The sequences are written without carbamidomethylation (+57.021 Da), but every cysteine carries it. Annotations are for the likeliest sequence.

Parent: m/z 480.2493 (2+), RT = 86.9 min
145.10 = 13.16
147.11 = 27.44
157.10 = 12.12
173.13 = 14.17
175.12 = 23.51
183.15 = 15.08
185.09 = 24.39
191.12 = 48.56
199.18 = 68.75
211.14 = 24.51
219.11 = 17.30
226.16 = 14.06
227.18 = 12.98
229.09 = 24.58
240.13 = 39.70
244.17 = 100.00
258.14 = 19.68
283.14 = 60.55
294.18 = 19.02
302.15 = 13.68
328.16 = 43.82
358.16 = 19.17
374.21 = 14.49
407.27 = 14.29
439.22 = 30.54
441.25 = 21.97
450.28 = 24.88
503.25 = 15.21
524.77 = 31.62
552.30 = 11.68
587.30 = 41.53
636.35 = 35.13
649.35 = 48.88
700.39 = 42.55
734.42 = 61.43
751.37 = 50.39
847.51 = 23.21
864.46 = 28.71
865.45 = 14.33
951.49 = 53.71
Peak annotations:
147.11,y1 +K
439.22,y3 +YE
552.30,y4 +L
649.35,y5 +P
258.14,y2-H2O
283.14,a2
First choice: YFPLYEK
Certainty: secure
PTMs: none; Elemental formula: C49H66N8O12; Monoisotopic mass: 958.4800 Da; Precursor mass error: +4.2 ppm; Explained intensity: 16%; Cleavages seen: 4 of 6; Neutral mass: 958.484 Da; Residues whose order the peaks leave open: Y1-F2, Y5-E6

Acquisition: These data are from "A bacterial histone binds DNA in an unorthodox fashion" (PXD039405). The sample: organism: Bdellovibrio bacteriovorus; material: cells; extract: whole cell extract; method: Q Exactive, HCD, 120 min gradient. Digest: trypsin. Precursors were fragmented using HCD.